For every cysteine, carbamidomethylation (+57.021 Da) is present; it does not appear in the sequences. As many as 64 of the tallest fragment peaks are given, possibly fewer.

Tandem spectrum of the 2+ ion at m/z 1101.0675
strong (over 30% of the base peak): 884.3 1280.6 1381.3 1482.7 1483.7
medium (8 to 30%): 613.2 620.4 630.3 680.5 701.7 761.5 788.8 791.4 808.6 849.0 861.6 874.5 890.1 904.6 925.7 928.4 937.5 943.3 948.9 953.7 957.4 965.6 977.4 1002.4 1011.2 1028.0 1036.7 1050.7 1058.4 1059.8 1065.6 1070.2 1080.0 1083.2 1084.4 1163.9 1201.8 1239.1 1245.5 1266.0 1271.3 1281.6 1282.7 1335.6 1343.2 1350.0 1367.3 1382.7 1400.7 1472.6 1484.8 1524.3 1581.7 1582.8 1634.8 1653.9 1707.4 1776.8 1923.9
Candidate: ASLYNAVTTEDVEKLAAFMK (0.99)
Precursor mass error: +5.4 ppm
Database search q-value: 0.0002
Measured neutral mass: 2200.120 Da
Residues whose order the peaks leave open: S2-L3, N5-A6, E10-D11, M19-K20
Ions assigned:
mz,ion
620.4,b6
680.5,y6
761.5,b14 2+
791.4,y7-NH3 or y14 2+
808.6,y7
884.3,y16 2+
937.5,y8
965.6,y17 2+
1036.7,y9
1065.6,y19 2+
1280.6,y11
1281.6,y11 13C
1381.3,y12
1482.7,y13
1483.7,y13 13C
1581.7,y14
1634.8,b15
1776.8,b17
1923.9,b18

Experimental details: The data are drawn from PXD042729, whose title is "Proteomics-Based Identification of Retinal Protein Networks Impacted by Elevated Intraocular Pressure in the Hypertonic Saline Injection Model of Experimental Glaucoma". The sample is from Rattus norvegicus. Sample details: strain: Brown Norway; material: retina. Digestion protease: trypsin. Instrument for these spectra: LTQ Orbitrap Velos. Low-resolution MS/MS; allow 0.5 m/z on fragment masses.